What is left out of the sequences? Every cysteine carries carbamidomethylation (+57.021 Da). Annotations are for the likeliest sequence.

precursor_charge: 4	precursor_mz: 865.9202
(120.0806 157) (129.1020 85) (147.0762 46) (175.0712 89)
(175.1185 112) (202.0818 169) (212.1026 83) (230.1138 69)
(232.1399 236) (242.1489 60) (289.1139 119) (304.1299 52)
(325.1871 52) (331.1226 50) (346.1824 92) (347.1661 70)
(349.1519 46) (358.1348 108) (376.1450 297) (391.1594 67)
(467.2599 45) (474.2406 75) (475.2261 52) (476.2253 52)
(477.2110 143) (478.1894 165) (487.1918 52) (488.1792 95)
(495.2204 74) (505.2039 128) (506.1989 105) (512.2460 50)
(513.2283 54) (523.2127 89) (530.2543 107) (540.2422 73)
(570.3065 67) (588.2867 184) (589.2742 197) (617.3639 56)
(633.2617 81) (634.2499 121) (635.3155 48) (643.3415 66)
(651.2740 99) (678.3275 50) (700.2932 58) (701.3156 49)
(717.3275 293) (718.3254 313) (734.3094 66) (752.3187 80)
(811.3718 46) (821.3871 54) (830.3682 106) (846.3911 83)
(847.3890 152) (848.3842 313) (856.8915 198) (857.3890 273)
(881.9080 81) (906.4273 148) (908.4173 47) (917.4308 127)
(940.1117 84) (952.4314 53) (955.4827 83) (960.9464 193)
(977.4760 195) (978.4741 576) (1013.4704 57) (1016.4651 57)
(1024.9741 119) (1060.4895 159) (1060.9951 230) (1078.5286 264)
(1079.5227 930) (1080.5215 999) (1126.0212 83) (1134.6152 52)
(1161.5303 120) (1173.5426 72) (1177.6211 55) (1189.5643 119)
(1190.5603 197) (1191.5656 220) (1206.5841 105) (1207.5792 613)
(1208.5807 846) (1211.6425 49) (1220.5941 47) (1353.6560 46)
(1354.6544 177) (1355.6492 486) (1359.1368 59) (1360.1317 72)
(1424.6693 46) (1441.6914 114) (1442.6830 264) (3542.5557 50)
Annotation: 129.1020 (y1-H2O) | 212.1026 (b3-H2O) | 230.1138 (b3) | 512.2460 (b6-H2O) | 513.2283 (b6-NH3) | 530.2543 (b6) | 617.3639 (y5) | 643.3415 (b7) | 846.3911 (y14^2) | 881.9080 (y15^2) | 906.4273 (y26^3) | 908.4173 (y16-H2O^2) | 917.4308 (y16^2) | 940.1117 (y27^3) | 952.4314 (y17-NH3^2) | 955.4827 (b11) | 960.9464 (y17^2) | 1016.4651 (y18-NH3^2) | 1024.9741 (y18^2) | 1060.4895 (y19^2) | 1060.9951 (y19^2 iso1) | 1126.0212 (y20^2) | 1161.5303 (y21^2) | 1359.1368 (y26^2)
Candidate: ATGSNVITPGGLAAMAQSAAAYNADCKHDQDKVK, fairly high, 90%
Mods: only the fixed ones; Molecular formula: C144H234N44O51S2; Calculated monoisotopic mass: 3459.6511 Da; Bonds covered: 14 of 33; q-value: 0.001; Source protein: Seed maturation protein PM24 (PM24, Q9SEL0); Position in protein: 167-200; Protein's organism: Glycine max; Measured neutral mass: 3459.652 Da; Order not fixed by the main ion series: A1-G3, S4-V6, P9-G11, L12-A13, A21-D29, Q30-K34
Probably co-isolated: SSNSFQTLFENQNGR (2+, m/z 864.90): 175.0712 (b2) | 175.1185 (y1) | 232.1399 (y2) | 289.1139 (b3) | 346.1824 (y3) | 376.1450 (b4) | 474.2406 (y4) | 523.2127 (b5) | 588.2867 (y5) | 651.2740 (b6) | 717.3275 (y6) | 752.3187 (b7) | 977.4760 (y8) | 1078.5286 (y9) | 1206.5841 (y10) | 1353.6560 (y11)

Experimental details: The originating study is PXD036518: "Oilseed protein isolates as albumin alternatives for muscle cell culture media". Sample conditions: organism: Glycine max; material: soybean protein isolate; extract: alkaline extraction, acid precipitation, soluble at pH 7.2, ultrafiltration 3 kDa. Digested with trypsin. Peptides were fragmented with HCD and the spectra were recorded on Orbitrap Exploris 480.